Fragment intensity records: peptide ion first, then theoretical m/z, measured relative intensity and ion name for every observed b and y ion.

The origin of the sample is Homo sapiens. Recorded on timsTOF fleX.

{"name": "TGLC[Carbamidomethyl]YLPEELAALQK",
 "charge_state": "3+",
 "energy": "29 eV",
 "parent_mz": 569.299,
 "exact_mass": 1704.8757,
 "mzs": [805.391, 901.499, 934.434, 998.552, 1063.476],
 "intensities": [97, 83, 100, 28, 61],
 "assignment": ["b7", "y8", "b8", "y9", "b9"]}

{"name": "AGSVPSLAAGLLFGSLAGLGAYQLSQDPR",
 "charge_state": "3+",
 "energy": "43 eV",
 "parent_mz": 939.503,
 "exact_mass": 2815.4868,
 "mzs": [624.323, 688.352, 715.373, 816.921, 843.432, 924.515, 1006.495, 1032.050, 1037.599, 1077.532, 1103.087, 1134.554, 1184.667, 1251.671, 1304.659, 1328.721, 1441.805],
 "intensities": [10, 17, 6, 13, 19, 28, 100, 21, 35, 27, 14, 23, 5, 12, 12, 17, 17],
 "assignment": ["y11²⁺", "y13²⁺", "y6", "y16²⁺", "y7", "b11", "y8", "y20²⁺", "b12", "y9", "y22²⁺", "y10", "b13", "y25²⁺", "y12", "b15", "b16"]}

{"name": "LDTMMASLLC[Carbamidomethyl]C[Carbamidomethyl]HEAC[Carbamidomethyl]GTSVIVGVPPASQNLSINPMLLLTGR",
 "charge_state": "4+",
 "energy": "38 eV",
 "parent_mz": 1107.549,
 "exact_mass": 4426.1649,
 "mzs": [863.400, 900.534, 961.530, 976.396, 976.484, 1011.064, 1014.576, 1019.912, 1039.575, 1069.446, 1089.109, 1125.988, 1127.661, 1145.651, 1175.522, 1204.033, 1214.693, 1253.567],
 "intensities": [4, 23, 100, 9, 8, 14, 47, 28, 70, 27, 26, 17, 16, 12, 21, 17, 22, 7],
 "assignment": ["b8", "y8", "y18²⁺", "b17²⁺", "b9", "y19²⁺", "y9", "b18²⁺", "y20²⁺", "b19²⁺", "y21²⁺", "b20²⁺", "y10", "y22²⁺", "b21²⁺", "b22²⁺", "y11", "b23²⁺"]}

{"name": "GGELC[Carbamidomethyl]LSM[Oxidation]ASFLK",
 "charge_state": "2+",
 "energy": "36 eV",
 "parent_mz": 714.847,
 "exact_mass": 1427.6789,
 "mzs": [712.370, 799.402, 912.486, 935.396, 1022.428, 1072.517, 1169.497, 1185.601],
 "intensities": [10, 10, 96, 48, 10, 100, 27, 58],
 "assignment": ["y6", "y7", "y8", "b9", "b10", "y9", "b11", "y10"]}